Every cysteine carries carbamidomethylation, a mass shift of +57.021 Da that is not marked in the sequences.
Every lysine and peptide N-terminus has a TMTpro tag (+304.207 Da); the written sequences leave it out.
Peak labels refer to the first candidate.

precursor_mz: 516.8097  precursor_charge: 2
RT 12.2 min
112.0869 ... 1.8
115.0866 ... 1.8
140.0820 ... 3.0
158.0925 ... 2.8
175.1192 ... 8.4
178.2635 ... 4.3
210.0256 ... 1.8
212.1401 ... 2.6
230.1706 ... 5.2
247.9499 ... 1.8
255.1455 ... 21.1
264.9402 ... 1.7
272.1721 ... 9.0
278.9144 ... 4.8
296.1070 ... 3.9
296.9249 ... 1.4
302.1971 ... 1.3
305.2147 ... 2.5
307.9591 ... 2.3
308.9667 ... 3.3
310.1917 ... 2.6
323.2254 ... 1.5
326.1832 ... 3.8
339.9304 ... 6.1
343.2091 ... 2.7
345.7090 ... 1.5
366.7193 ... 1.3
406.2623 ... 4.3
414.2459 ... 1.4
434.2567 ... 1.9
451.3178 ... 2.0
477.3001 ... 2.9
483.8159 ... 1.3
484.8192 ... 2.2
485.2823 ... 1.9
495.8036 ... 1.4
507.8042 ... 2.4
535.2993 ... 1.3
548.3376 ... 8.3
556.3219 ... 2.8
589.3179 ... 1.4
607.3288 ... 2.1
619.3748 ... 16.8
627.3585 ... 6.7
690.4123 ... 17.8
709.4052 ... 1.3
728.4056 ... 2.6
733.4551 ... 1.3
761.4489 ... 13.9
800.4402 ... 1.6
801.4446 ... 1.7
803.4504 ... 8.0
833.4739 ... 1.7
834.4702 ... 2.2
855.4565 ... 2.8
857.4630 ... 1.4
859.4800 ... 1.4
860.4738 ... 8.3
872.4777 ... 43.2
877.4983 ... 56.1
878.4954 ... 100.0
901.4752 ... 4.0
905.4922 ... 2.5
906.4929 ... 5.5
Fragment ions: 175.1192 (y1), 272.1721 (y2), 343.2091 (y3), 414.2459 (y4), 485.2823 (y5), 556.3219 (y6), 627.3585 (y7), 406.2623 (b1), 477.3001 (b2), 548.3376 (b3), 619.3748 (b4), 690.4123 (b5), 761.4489 (b6), 158.0925 (y1-17), 255.1455 (y2-17), 326.1832 (y3-17), 733.4551 (a6), 507.8042 (p-18^2+), 112.0869 (imm. R-17), 305.2147 (tag ion)
Peptide: TAAAAAPR
How sure: very strong
Intensity explained: 30%
Bond coverage: 7 of 7
Neutral mass: 1031.605 Da
Order not shown by the fragments: none

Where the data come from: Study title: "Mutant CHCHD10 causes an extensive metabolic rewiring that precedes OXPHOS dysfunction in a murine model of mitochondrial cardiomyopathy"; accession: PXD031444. The specimen is from Mus musculus. Sample details: material: heart. Proteins were digested with trypsin. Instrument and fragmentation method: Orbitrap Fusion Lumos, HCD.